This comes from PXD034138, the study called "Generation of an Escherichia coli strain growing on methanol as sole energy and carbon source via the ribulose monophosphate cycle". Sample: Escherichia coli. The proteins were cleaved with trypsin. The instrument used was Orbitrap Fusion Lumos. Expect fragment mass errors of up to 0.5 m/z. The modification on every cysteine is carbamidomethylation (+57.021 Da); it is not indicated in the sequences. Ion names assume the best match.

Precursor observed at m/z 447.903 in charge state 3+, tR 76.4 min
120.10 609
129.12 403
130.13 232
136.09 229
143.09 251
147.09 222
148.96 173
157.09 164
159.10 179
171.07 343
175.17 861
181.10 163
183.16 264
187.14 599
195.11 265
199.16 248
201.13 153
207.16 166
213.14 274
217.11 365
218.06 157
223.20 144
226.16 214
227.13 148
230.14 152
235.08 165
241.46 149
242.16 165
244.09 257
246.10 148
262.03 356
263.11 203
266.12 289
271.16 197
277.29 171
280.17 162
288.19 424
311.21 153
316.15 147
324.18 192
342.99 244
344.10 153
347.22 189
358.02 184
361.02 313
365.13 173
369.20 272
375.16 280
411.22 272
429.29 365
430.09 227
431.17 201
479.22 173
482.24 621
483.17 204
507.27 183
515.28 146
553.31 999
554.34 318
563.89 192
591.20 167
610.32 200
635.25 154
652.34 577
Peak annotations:
ion	m/z
y1	175.17
y2	288.19
y4	553.31
y6++	369.20
b2	143.09
a3	230.14
y4 iso1	554.34
Assignment: AADMDTAIKHIR
Conf.: 0.75
Observed mass: 1340.687 Da